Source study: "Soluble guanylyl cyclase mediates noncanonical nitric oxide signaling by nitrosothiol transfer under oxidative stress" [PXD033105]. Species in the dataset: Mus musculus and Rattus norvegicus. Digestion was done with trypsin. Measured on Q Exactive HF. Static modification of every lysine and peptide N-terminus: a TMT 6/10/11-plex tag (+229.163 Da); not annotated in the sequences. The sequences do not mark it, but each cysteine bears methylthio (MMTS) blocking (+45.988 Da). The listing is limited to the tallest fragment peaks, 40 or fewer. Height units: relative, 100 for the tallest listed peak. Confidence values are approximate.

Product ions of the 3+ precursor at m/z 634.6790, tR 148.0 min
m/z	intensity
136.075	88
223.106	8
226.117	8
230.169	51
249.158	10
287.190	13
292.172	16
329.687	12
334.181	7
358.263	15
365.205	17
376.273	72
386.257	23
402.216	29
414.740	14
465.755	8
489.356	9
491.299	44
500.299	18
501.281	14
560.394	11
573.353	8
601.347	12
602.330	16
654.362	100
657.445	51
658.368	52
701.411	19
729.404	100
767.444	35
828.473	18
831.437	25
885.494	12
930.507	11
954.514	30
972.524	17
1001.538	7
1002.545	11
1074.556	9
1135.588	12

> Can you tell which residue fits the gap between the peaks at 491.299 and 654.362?
That is a gap of 163.063, so it matches tyrosine (Y) (residue mass 163.063).

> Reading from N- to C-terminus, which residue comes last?
Lysine (K).

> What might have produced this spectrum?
{"GVNTGAVGSYIYDK": "99%"}

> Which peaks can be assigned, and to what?
376.273 → y1
491.299 → y2
654.362 → y3
767.444 → y4
930.507 → y5
465.755 → y5(2+)
1074.556 → y7
287.190 → b1
386.257 → b2
500.299 → b3
601.347 → b4
658.368 → b5
729.404 → b6
828.473 → b7
885.494 → b8
972.524 → b9
1135.588 → b10
954.514 → b9-H2O
358.263 → a2
573.353 → a4
701.411 → a6
136.075 → immonium Y
230.169 → whole tag
Likely co-fragmented peptide: GDVTTQVALQPALK (3+), giving b2 402.216, y2 489.356, b3 501.281, y3 560.394, b4 602.330, y4 657.445, b6 831.437, b8 1001.538